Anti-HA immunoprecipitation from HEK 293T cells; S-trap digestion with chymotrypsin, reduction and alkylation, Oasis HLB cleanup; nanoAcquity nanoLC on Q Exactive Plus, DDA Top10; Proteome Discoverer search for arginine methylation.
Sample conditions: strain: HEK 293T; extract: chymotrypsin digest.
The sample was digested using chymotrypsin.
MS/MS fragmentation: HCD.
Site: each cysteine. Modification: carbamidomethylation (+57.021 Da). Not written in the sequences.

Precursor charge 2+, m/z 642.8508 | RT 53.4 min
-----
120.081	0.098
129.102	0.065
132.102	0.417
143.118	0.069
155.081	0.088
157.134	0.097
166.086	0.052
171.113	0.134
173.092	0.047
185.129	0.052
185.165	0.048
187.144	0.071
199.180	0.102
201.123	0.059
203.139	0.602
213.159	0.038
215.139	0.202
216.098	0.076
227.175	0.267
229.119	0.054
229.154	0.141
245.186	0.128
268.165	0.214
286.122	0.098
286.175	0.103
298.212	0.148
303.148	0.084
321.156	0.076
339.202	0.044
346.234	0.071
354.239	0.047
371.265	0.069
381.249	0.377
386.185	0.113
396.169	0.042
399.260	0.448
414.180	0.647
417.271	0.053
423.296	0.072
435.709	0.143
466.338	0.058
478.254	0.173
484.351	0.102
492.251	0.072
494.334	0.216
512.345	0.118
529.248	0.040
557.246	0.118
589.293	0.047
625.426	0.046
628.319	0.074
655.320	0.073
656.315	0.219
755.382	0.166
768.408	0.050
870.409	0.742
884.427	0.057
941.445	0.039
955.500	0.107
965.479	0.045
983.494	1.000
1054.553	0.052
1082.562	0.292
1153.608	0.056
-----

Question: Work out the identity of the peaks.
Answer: 132.10 -> y1, 203.14 -> y2, 216.10 -> b2, 557.25 -> b5, 656.32 -> b6, 755.38 -> b7, 870.41 -> b8, 435.71 -> b8^2, 983.49 -> b9, 492.25 -> b9^2, 1082.56 -> b10, 1153.61 -> b11, 185.13 -> y2-18, 965.48 -> b9-18, 529.25 -> a5, 628.32 -> a6, 955.50 -> a9, 143.12 -> internal VA-28, 171.11 -> internal VA, 185.17 -> internal IV-28, 201.12 -> internal DI-28, 213.16 -> internal IV, 229.12 -> internal DI, 120.08 -> imm(F)

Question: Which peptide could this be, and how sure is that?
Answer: SQFGHVVDIVAL
Match confidence: almost certain, 99%

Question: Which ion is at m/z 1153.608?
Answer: The m/z 1153.608 peak is b11, meaning the first 11 residues (SQFGHVVDIVA), charge 1+.

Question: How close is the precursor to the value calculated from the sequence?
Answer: From the calculated m/z, 642.8510, an error of -0.3 ppm follows.

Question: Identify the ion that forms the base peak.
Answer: The ion b9 accounts for m/z 983.494: the first 9 residues (SQFGHVVDI), charge 1+.